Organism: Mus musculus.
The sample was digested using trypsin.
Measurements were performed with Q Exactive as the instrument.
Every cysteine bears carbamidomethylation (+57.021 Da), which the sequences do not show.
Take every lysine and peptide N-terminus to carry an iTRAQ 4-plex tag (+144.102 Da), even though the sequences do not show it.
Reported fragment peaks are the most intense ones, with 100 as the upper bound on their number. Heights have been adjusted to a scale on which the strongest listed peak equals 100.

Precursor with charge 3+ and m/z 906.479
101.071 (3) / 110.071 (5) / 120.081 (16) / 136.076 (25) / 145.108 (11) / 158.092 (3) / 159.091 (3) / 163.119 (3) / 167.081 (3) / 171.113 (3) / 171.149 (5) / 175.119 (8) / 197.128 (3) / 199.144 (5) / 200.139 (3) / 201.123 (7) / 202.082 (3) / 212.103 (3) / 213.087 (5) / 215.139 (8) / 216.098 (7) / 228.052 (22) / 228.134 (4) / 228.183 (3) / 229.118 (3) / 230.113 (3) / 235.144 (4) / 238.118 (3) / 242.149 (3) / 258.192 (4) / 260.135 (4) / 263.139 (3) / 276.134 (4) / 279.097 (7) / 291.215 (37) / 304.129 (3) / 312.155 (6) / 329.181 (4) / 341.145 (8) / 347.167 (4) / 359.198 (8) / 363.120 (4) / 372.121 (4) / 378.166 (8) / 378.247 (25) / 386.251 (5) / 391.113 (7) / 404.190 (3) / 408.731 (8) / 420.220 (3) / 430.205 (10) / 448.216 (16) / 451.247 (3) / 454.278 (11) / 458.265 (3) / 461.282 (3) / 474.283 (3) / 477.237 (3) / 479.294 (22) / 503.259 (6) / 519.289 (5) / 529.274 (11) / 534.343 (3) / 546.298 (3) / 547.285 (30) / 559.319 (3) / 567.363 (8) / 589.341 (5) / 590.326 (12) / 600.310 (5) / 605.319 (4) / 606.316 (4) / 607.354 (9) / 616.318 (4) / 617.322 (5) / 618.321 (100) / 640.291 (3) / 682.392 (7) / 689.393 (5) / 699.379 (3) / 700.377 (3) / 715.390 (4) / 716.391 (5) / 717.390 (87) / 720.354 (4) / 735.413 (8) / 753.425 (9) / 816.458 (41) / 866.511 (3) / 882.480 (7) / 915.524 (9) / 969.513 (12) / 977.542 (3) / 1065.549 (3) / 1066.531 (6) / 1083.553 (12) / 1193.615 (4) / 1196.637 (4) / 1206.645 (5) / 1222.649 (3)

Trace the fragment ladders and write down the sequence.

The neutral mass of the precursor (m/z 906.479, 3+) is 2716.415 Da.

y series, C-terminal end first, starting from the mass of water plus a proton (19.018):
y1 291.215: +272.197 = K(+144.10)
y2 378.247: +87.032 = S
y3 479.294: +101.047 = T
y4 607.354: +128.060 = Q
y5 735.413: +128.059 = Q
y6 882.480: +147.067 = F
y7 969.513: +87.033 = S
y8 1083.553: +114.040 = N
y9 1196.637: +113.084 = L/I
From the last y ion up to MH+: 1520.79 = a stretch that the mass alone does not identify

b series (read from the N-terminus; start 1.007, a proton):
b1 260.135: +259.128 = D with the terminal +144.10
b2 347.167: +87.032 = S
b3 448.216: +101.049 = T
b4 547.285: +99.069 = V
b5 618.321: +71.036 = A
b6 717.390: +99.069 = V
b7 816.458: +99.068 = V
b8 915.524: +99.066 = V
b10 1193.615: +278.091 = maybe D + Y, or F + M, or M + M(+15.99); order not shown

Between the cleavages of b 1193.615 and y 1196.637, by the precursor mass: 328.18 = a stretch that the mass alone does not identify

From these steps alone: DSTVAVVV[gap 278.091][gap 328.18]LNSFQQTSK. L is written for L/I.

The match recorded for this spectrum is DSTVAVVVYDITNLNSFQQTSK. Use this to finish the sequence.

278.091: YD, 278.090 by calculation
328.18: ITN, 328.175 by calculation
Peptide mass: 2716.416 Da (calculated).

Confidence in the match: near certain, 99%
Peak annotations: 101.071 imm Q, 120.081 imm F, 136.076 imm Y, 145.108 tag ion, 171.113 int(VA), 171.149 int(VV-CO), 197.128 int(IT-H2O), 199.144 int(VV), 200.139 int(NL-CO), 201.123 int(TV), 202.082 int(NS), 212.103 int(QT-H2O), 215.139 int(IT), 216.098 int(TN), 228.134 int(NL), 229.118 int(DI), 230.113 int(QT), 235.144 int(VY-CO), 260.135 b(1), 263.139 int(VY), 276.134 int(FQ), 279.097 int(YD), 291.215 y(1), 329.181 int(ITN), 347.167 b(2), 378.166 int(VYD), 378.247 y(2), 404.190 int(FQQ), 420.220 a(3), 430.205 b(3)-H2O, 448.216 b(3), 461.282 y(3)-H2O, 477.237 int(VVYD), 479.294 y(3), 519.289 a(4), 529.274 b(4)-H2O, 547.285 b(4), 589.341 y(4)-H2O, 590.326 y(4)-NH3, 600.310 b(5)-H2O, 607.354 y(4), 618.321 b(5), 689.393 a(6), 699.379 b(6)-H2O, 717.390 b(6), 735.413 y(5), 816.458 b(7), 882.480 y(6), 915.524 b(8), 969.513 y(7), 1065.549 y(8)-H2O, 1066.531 y(8)-NH3, 1083.553 y(8), 1193.615 b(10), 1196.637 y(9)